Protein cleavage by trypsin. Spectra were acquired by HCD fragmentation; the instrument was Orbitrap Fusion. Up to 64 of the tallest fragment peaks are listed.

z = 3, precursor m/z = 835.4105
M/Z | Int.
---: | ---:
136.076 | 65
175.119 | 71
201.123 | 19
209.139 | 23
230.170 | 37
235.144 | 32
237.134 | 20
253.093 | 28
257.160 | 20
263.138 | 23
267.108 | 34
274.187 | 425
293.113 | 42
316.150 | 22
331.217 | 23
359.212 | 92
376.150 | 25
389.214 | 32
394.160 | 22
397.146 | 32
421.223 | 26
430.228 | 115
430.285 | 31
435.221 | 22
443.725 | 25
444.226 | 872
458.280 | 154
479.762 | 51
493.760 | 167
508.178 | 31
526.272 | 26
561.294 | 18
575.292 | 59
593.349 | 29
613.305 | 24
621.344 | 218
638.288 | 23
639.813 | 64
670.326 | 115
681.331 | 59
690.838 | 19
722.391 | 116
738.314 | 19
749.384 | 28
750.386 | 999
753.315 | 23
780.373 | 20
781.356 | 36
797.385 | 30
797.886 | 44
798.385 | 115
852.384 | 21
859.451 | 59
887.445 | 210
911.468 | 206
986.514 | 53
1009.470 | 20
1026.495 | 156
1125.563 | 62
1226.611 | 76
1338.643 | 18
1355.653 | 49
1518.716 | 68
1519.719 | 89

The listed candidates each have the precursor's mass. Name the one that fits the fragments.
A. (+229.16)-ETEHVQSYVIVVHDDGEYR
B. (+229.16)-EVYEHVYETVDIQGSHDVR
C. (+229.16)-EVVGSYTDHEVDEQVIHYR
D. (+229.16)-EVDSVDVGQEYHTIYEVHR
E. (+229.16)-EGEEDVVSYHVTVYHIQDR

Pick B, (+229.16)-EVYEHVYETVDIQGSHDVR.

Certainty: 99%
Assigned peaks: 136.076 -> immonium Y; 175.119 -> y(1); 201.123 -> TV internal; 209.139 -> HV-CO internal; 230.170 -> whole tag; 235.144 -> VY-CO internal; 237.134 -> HV internal; 253.093 -> HD internal; 257.160 -> y(2)-NH3; 263.138 -> VY internal; 267.108 -> EH internal; 274.187 -> y(2); 293.113 -> YE internal; 316.150 -> TVD internal; 331.217 -> a(1); 359.212 -> b(1); 376.150 -> YET-H2O internal; 389.214 -> y(3); 394.160 -> YET internal; 397.146 -> GSHD internal; 430.285 -> a(2); 435.221 -> b(5)-H2O 2+; 444.226 -> b(5) 2+; 458.280 -> b(2); 493.760 -> b(6) 2+; 526.272 -> y(4); 575.292 -> b(7) 2+; 593.349 -> a(3); 613.305 -> y(5); 621.344 -> b(3); 639.813 -> b(8) 2+; 670.326 -> y(6); 681.331 -> b(9)-H2O 2+; 722.391 -> a(4); 750.386 -> b(4); 780.373 -> y(7)-H2O; 781.356 -> y(7)-NH3; 797.385 -> b(11) 2+; 797.886 -> b(11) 2+ isotope; 798.385 -> y(7); 859.451 -> a(5); 887.445 -> b(5); 911.468 -> y(8); 986.514 -> b(6); 1009.470 -> y(9)-NH3; 1026.495 -> y(9); 1125.563 -> y(10); 1226.611 -> y(11); 1355.653 -> y(12); 1518.716 -> y(13); 1519.719 -> y(13) isotope